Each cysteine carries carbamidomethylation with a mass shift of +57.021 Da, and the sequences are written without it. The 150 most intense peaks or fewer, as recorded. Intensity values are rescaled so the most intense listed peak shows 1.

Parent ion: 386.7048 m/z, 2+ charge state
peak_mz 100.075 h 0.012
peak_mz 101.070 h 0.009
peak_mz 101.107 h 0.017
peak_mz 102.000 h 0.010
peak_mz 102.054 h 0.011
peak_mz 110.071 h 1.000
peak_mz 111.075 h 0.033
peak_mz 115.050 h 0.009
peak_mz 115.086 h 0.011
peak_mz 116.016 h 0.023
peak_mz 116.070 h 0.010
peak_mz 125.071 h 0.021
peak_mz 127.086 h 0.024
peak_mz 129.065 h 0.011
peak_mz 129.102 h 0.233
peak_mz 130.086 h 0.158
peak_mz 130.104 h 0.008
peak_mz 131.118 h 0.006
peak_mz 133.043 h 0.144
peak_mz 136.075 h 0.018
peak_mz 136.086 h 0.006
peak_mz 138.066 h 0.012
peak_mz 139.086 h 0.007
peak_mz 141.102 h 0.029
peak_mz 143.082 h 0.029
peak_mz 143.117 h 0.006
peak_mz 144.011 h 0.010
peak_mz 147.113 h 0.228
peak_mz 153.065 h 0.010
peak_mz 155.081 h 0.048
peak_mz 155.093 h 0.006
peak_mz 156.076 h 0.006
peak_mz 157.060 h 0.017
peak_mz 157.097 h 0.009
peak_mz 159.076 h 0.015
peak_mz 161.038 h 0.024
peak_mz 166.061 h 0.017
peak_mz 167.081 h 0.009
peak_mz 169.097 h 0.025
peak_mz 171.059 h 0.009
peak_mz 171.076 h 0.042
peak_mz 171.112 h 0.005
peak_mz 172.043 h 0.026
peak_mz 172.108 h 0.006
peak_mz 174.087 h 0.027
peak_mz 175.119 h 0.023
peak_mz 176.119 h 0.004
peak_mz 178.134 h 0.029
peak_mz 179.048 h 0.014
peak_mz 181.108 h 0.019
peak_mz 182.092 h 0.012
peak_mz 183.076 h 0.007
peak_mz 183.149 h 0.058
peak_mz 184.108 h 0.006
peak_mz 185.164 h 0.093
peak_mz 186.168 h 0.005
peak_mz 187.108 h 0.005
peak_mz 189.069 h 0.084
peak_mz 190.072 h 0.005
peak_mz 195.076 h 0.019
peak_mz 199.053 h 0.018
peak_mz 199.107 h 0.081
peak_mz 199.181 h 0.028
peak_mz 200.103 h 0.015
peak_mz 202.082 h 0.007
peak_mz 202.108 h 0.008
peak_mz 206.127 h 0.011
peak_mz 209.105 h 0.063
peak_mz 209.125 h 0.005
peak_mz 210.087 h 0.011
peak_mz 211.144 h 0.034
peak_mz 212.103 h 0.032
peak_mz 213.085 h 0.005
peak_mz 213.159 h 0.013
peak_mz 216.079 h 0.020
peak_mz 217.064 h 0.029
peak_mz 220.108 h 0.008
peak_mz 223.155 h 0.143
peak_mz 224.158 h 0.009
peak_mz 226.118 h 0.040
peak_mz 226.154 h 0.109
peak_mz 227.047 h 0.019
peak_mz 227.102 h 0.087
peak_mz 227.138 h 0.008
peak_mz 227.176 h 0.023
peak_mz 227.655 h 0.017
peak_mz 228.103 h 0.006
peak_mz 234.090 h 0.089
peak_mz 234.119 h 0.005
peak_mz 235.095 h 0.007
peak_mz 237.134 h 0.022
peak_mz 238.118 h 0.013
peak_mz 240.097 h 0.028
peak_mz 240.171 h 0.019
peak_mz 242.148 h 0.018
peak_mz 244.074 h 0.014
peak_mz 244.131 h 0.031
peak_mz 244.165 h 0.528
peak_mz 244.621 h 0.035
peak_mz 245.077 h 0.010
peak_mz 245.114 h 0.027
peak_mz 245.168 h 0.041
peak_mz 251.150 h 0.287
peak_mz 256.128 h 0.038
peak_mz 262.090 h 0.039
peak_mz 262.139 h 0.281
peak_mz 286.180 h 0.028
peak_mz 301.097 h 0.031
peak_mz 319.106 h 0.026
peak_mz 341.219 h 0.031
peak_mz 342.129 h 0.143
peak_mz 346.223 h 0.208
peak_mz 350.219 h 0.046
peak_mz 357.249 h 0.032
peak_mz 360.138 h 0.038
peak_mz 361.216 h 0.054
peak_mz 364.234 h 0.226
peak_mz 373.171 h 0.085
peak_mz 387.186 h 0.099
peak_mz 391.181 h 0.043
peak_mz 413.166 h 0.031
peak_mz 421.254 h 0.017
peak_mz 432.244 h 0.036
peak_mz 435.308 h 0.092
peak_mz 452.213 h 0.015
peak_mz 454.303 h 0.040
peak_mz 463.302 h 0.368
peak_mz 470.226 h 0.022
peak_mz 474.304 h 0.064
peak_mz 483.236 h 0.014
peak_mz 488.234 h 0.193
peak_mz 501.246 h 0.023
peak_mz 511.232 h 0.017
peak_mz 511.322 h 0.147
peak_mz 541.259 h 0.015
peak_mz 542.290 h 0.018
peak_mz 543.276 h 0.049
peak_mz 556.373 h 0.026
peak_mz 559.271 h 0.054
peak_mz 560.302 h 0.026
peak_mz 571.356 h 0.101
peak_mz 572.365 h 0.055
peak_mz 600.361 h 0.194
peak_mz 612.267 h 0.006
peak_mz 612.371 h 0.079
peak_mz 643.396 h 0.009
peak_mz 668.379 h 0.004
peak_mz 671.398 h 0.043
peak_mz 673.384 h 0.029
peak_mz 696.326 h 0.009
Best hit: CTGPLPK
Estimated confidence: 99%
Other contenders: none found
Theoretical neutral mass: 771.3949 Da | Precursor mass error: +0.2 ppm | Share of listed intensity explained: 25% | Backbone bonds with an ion: 6 of 6 | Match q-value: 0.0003 | Order taken from the database: none
Assigned peaks: 101.107: immonium K; 129.102: y1-18; 130.086: y1-17; 130.104: y1-18 M+1; 133.043: a1; 147.113: y1; 226.154: y2-18; 227.138: y2-17; 227.655: y4^2; 234.090: a2; 235.095: a2 M+1; 238.118: internal TGP-18; 244.074: b2-18; 244.165: y2; 256.128: internal TGP; 262.090: b2; 301.097: b3-18; 319.106: b3; 357.249: y3; 454.303: y4; 511.232: b5-18; 511.322: y5; 612.371: y6

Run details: Sample conditions: material: cells. Proteins were proteolysed with trypsin. Run on Orbitrap Fusion Lumos.